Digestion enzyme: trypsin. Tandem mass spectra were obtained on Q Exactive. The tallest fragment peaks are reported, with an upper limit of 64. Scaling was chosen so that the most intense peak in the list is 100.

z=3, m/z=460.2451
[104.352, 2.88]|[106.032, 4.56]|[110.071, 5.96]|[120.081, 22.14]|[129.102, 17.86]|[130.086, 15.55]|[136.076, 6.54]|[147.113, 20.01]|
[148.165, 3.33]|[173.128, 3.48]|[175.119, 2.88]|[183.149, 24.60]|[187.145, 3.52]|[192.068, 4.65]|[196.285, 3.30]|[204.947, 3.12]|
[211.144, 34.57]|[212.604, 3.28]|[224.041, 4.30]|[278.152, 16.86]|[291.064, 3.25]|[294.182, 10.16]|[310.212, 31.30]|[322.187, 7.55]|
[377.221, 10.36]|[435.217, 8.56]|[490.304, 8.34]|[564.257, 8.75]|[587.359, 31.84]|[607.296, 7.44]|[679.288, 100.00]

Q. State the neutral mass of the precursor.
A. Neutral mass = 3 × (m/z − 1.00728) = 1377.713 Da.

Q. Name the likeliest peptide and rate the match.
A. RFMEDIPLVMK (99%)

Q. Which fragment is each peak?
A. 147.113 (y1), 278.152 (y2), 377.221 (y3), 490.304 (y4), 587.359 (y5), 294.182 (y5++), 435.217 (b3), 564.257 (b4), 679.288 (b5), 129.102 (y1-H2O), 130.086 (y1-NH3), 183.149 (int IP-CO), 211.144 (int IP), 310.212 (int PLV), 120.081 (imm F)